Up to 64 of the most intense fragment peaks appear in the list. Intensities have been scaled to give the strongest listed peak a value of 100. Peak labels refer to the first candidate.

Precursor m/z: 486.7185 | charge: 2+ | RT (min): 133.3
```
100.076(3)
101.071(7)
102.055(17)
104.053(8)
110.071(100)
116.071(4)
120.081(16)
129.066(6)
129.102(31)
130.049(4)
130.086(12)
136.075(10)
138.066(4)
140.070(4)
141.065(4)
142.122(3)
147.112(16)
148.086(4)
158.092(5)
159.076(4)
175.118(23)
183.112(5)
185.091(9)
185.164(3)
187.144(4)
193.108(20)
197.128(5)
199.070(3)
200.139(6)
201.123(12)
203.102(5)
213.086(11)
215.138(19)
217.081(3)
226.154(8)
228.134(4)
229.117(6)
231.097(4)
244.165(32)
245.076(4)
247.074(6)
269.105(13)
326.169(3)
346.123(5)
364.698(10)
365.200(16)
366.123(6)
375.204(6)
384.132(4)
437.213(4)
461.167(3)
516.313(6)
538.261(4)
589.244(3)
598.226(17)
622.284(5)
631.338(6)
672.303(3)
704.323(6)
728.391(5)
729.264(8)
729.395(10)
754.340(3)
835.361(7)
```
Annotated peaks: 147.112 -> y1 +K, 244.165 -> y2 +P, 375.204 -> y3 +M, 704.323 -> y6 +DVD, 835.361 -> y7 +M, 269.105 -> b2 +HM, 384.132 -> b3 +D, 598.226 -> b5 +VD, 729.264 -> b6 +M, 129.102 -> y1-18, 130.086 -> y1-17, 226.154 -> y2-18, 366.123 -> b3-18, 461.167 -> int. MDVD, 104.053 -> M immonium, 110.071 -> H immonium
Peptide call: HMDVDMPK
Estimated probability: 99%
Molecular formula: C40H65N11O13S2 | Monoisotopic mass: 971.4205 Da | Mass error: +2.0 ppm | Bonds covered: 6 of 7 | Protein match: Bm3368, isoform a (Bm3368, A0A0J9XWM0) | Protein positions: 521-528 | Stretches of unproven order: V4-D5

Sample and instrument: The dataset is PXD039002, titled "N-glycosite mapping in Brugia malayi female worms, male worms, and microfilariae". Origin (species): Brugia malayi. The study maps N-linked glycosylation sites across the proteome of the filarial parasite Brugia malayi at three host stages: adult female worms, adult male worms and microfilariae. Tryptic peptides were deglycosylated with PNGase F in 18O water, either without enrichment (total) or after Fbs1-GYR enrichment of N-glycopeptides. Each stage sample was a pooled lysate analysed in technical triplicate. Sample conditions: material: whole worms; time: adult male; treatment: PNGase F deglycosylation in 18O water; extract: total tryptic peptides (no enrichment). Proteolysis was carried out with trypsin. Instrument for these spectra: Q Exactive.